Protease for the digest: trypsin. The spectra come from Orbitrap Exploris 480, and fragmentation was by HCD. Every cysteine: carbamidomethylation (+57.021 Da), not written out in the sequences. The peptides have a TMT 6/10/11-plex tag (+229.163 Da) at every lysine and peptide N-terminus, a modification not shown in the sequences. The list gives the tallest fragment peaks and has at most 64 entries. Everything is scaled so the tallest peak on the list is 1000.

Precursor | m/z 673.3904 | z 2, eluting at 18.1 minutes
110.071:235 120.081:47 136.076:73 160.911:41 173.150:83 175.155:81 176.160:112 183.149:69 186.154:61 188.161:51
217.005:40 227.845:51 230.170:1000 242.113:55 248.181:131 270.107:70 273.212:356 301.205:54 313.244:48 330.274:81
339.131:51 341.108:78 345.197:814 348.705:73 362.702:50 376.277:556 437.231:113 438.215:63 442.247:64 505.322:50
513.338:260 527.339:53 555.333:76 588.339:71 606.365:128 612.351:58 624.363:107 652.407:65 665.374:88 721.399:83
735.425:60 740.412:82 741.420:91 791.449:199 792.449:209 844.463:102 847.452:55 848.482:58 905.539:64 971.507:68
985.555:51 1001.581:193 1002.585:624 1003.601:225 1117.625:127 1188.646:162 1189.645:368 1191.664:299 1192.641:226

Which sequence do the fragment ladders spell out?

Precursor m/z 673.3904, charge 2+, neutral mass 1344.766 Da.

y series, reading in from the C-terminus, initial value water plus a proton (19.018):
y1 376.277: +357.259 = K(+229.16)
y2 505.322: +129.045 = E
y3 606.365: +101.043 = T
y5 791.449: +185.084 = a gap (could be A + N, or G + Q, in either order)
y7 1001.581: +210.132 = a gap (could be L/I + P, in either order)
Spacing between the final y ion and MH+: 344.19 = D with the terminal +229.16

b series, reading in from the N-terminus, initial value a proton (1.007):
b1 345.197: +344.190 = D with the terminal +229.16
b2 442.247: +97.050 = P
b3 555.333: +113.086 = L/I
b4 612.351: +57.018 = G
b5 740.412: +128.061 = Q
Gap between the last b ion and the whole peptide (MH+, less water): 587.35 = a gap, left open

The match is the peptide DPLGQTEK. Its calculated mass is 1344.765 Da. Caveat: nothing in these steps tells L from I.

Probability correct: 0.99
Fragment ions: 230.170 [whole tag], 345.197 [b1], 376.277 [y1], 442.247 [b2], 505.322 [y2], 527.339 [a3], 555.333 [b3], 606.365 [y3], 612.351 [b4], 740.412 [b5], 791.449 [y5], 1001.581 [y7]